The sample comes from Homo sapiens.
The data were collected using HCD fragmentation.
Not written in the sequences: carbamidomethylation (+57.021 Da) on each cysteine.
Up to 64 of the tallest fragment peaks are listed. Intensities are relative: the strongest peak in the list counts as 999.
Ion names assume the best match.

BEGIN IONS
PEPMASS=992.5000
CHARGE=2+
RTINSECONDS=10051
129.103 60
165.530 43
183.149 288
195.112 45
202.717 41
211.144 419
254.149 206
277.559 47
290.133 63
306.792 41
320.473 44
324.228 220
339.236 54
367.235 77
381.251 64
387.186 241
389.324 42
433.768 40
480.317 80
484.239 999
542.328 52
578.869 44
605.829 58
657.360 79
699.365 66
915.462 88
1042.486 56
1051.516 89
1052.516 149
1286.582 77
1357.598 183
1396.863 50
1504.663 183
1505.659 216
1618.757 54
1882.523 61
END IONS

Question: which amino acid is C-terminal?
S (serine).

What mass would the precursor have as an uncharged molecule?
Computed: 1982.985 Da. Method: (m/z − 1.00728) × 2.

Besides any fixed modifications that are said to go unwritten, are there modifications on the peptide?
No, there is none to report.

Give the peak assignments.
129.103	a2
183.149	PI-CO internal
195.112	PP internal
211.144	PI internal
254.149	b3
290.133	y3
324.228	PII internal
339.236	a4
367.235	b4
387.186	y4
480.317	b5
484.239	y5
657.360	PIIFAD internal
699.365	y7
1042.486	y10
1286.582	y12
1357.598	y13
1504.663	y14
1505.659	y14 isotope

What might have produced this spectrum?
#1 GVPIIFADELDDSKPPPSS (prob. 0.99)

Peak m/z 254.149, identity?
The annotation at m/z 254.149 is b3, which stands for the first 3 residues (GVP), charge 1+.

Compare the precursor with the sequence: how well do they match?
Compared with the calculated m/z (992.4991), the error amounts to +0.9 ppm.